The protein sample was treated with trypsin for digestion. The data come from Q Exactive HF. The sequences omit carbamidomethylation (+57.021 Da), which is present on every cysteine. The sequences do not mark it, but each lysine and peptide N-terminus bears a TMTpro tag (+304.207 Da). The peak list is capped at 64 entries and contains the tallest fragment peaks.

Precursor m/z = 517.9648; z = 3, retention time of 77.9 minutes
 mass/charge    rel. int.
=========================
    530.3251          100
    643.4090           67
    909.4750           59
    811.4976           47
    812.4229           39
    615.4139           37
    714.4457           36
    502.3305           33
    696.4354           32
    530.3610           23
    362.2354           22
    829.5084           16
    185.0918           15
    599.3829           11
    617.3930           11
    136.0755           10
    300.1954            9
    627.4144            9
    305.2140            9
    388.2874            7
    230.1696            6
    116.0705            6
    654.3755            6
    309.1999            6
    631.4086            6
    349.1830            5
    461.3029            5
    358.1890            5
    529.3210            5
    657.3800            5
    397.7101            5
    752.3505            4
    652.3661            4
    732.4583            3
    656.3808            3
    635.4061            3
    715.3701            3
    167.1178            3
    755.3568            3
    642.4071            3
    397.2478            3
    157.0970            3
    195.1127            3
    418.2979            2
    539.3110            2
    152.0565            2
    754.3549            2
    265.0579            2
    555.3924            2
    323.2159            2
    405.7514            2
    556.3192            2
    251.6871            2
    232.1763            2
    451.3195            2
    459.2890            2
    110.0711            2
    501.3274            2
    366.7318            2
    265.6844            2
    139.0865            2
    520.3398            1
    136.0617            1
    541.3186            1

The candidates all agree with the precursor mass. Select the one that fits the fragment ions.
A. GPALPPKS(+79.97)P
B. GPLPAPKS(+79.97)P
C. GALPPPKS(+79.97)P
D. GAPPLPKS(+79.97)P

Option A: GPALPPKS(+79.97)P. Totals of matched b and y ions: 10 for A, 7 for B, 8 for C and 7 for D.

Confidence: 99%
Fragment assignments: [(530.3251, "b3"), (643.4090, "b4"), (909.4750, "y5"), (811.4976, "y5-H3PO4"), (812.4229, "y4"), (615.4139, "a4"), (714.4457, "y4-H3PO4"), (502.3305, "a3"), (530.3610, "internal-PK"), (362.2354, "b1"), (185.0918, "y2-H3PO4"), (617.3930, "y3-H3PO4"), (627.4144, "internal-PPK"), (305.2140, "cleaved tag"), (116.0705, "y1"), (309.1999, "y3-H3PO4^2"), (349.1830, "y3-H2O^2"), (358.1890, "y3^2"), (397.7101, "y4-H2O^2"), (635.4061, "b7^2"), (715.3701, "y3"), (167.1178, "internal-PP-CO"), (195.1127, "internal-PP"), (265.0579, "y2-H2O"), (459.2890, "b2")]